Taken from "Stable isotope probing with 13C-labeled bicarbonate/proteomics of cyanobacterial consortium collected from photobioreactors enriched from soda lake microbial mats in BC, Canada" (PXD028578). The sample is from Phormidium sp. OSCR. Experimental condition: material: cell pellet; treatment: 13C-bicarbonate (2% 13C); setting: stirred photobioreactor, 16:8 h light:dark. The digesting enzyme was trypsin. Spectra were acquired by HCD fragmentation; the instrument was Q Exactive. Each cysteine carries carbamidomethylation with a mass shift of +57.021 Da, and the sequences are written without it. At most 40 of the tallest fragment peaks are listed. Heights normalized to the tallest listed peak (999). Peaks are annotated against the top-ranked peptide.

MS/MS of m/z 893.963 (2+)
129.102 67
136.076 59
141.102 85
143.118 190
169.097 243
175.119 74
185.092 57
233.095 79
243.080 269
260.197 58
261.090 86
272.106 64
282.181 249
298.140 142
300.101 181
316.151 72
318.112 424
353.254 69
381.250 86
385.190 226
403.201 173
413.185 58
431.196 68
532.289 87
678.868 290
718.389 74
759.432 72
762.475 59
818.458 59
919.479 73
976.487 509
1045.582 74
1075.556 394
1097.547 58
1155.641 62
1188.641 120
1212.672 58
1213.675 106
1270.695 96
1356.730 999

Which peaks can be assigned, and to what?
1356.73: y14, 976.49: y10, 318.11: b3, 1075.56: y11, 678.87: y14++, 243.08: b2-H2O, 282.18: internal IPA, 169.10: internal PA, 300.10: b3-H2O, 403.20: a4, 1188.64: y12, 261.09: b2, 381.25: internal PAIV, 141.10: internal PA-CO, 233.10: a2, 759.43: y8, 431.20: b4, 129.10: y1-H2O, 260.20: y2, 413.19: b4-H2O

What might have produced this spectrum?
1. EMGIPAIVGCGNATGVLK (0.99)

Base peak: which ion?
The identity of the m/z 1356.730 peak is y14: the last 14 residues (PAIVGCGNATGVLK), charge 1+.

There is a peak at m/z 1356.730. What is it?
The peak at m/z 1356.730 is y14: the last 14 residues (PAIVGCGNATGVLK), charge 1+.

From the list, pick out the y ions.
y2, y8, y10, y11, y12 and y14.

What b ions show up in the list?
b2, b3 and b4.